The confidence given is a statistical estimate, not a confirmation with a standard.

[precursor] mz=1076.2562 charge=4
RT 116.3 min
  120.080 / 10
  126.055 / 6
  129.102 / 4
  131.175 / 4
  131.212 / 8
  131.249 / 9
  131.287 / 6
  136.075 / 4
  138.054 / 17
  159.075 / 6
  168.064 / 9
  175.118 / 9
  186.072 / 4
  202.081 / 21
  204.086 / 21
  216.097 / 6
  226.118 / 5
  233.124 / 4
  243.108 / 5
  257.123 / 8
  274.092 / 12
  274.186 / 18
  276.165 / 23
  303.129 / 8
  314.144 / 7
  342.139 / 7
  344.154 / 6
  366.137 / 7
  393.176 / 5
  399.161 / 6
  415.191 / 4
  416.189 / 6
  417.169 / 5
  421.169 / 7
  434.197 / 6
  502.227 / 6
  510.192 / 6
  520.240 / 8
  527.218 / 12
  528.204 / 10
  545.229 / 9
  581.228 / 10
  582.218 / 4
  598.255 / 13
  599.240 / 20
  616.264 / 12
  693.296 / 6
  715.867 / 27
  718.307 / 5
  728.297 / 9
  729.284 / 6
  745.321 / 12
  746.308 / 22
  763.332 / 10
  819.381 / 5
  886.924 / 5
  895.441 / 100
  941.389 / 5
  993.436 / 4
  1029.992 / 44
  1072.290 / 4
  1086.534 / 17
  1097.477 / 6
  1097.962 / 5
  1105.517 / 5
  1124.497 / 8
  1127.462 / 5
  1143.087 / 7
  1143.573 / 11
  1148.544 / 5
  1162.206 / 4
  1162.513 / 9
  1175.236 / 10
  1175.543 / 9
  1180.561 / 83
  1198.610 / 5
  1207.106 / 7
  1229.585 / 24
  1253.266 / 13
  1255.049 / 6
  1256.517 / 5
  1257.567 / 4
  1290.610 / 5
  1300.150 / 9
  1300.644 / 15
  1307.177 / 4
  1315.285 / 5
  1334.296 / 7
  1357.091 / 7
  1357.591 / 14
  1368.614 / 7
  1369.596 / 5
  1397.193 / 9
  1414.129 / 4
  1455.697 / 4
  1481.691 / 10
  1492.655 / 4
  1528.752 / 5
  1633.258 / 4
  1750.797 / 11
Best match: SNTGGQAFPQC(+57.02)VFDH(+57.02)WQILPGDPFDNSSRPSQVVAETR
Chance of being right: 35%
Could also be: anything else (65%)
Fragment assignments:
120.080: imm F
159.075: internal TG
175.118: y1
202.081: b2
216.097: internal NT
226.118: internal PQ
243.108: internal GGQ
257.123: internal GQA
276.165: y2
303.129: b3
314.144: internal GGQA
342.139: b4-H2O
344.154: internal TGGQ
399.161: b5-H2O
417.169: b5
527.218: b6-H2O
528.204: b6-NH3
545.229: b6
598.255: b7-H2O
599.240: b7-NH3
616.264: b7
715.867: y13(2+)
745.321: b8-H2O
746.308: b8-NH3
763.332: b8
886.924: y16-NH3(2+)
895.441: y16(2+)
1029.992: y19(2+)
1086.534: y20(2+)
1105.517: y28(3+)
1143.087: y21(2+)
1162.513: b20-NH3(2+)
1180.561: y30(3+)
1207.106: y22(2+)
1229.585: y31(3+)
1253.266: y32(3+)
1300.150: y23(2+)
1300.644: y23(2+)+i
1397.193: y24(2+)
1750.797: b31(2+)

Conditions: Organism(s): Homo sapiens. Proteins were subjected to digestion with trypsin. Measured on Q Exactive (HCD).